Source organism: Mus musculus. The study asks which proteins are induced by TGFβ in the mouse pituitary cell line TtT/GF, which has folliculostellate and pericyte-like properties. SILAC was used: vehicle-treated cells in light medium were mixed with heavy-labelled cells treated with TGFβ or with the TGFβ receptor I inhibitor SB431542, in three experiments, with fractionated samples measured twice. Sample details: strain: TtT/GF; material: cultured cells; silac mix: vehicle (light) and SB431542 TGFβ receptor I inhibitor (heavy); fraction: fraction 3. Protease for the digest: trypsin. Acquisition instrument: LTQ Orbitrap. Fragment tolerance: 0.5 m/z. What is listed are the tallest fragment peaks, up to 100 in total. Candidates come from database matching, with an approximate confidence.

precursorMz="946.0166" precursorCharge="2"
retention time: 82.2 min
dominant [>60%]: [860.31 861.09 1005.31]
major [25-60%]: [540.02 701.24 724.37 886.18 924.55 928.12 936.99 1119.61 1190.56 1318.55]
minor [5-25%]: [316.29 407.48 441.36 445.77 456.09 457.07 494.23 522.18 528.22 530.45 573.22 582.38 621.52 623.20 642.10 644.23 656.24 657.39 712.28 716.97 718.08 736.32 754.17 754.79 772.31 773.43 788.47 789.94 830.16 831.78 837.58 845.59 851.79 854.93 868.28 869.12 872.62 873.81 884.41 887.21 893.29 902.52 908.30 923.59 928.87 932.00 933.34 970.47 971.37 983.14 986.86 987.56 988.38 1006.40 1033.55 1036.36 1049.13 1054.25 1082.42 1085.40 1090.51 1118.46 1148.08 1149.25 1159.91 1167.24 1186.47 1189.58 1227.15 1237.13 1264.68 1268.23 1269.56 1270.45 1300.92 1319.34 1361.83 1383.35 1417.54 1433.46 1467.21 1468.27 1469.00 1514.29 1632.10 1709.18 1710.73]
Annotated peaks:
494.23 y4
623.20 y5
724.37 y6
837.58 y7
908.30 y8
1005.31 y9
1119.61 y10
1190.56 y11
1318.55 y12
1417.54 y13
788.47 y15++
831.78 y16++
573.22 b6
701.24 b7
772.31 b8
886.18 b9
983.14 b10
1054.25 b11
1167.24 b12
1710.73 b17
987.56 y9-H2O
988.38 y9-NH3
456.09 b5-H2O
754.17 b8-H2O
868.28 b9-H2O
1036.36 b11-H2O
936.99 parent-H2O++
773.43 b8 M+1
869.12 b9-H2O M+1
887.21 b9 M+1
1006.40 y9 M+1
Top hit: DISSAVQANPALTELSLR[Label:13C(6)] (firm)
Chemical formula: C74[13C]6H137N23O29
Calculated mass: 1890.0154 Da
Precursor error: +1.7 ppm
Matched intensity: 42%
Bonds covered: 13 of 17
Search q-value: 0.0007
Order not fixed by the main ion series: D1-I2, S4-A5, L15-L17